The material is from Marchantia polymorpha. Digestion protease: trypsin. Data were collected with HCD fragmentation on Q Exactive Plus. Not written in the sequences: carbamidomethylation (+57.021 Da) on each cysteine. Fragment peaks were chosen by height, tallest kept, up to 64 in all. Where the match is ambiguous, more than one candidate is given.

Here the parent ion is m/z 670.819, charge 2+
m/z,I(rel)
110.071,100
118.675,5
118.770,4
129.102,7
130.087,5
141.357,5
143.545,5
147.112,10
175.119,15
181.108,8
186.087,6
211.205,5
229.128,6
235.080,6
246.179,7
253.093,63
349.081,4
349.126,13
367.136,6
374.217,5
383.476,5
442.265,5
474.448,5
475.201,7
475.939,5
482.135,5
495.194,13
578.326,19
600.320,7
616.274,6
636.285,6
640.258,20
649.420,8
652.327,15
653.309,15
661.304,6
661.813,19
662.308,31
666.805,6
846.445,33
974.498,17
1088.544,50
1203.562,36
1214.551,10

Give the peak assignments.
[(175.119, "y1"), (374.217, "y4"), (846.445, "y9"), (974.498, "y10"), (1088.544, "y11"), (1203.562, "y12"), (253.093, "b2"), (367.136, "b3"), (495.194, "b4"), (229.128, "y2-NH3"), (235.080, "b2-H2O"), (349.126, "b3-H2O"), (661.813, "parent-H2O^2+"), (662.308, "parent-NH3^2+"), (186.087, "QG internal"), (110.071, "immonium H")]

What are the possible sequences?
HDNQGSSLQAGAR, secure, 99%

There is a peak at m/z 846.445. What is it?
Identity of m/z 846.445: y9 - the last 9 residues (GSSLQAGAR), charge 1+.

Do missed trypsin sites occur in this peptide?
There are none.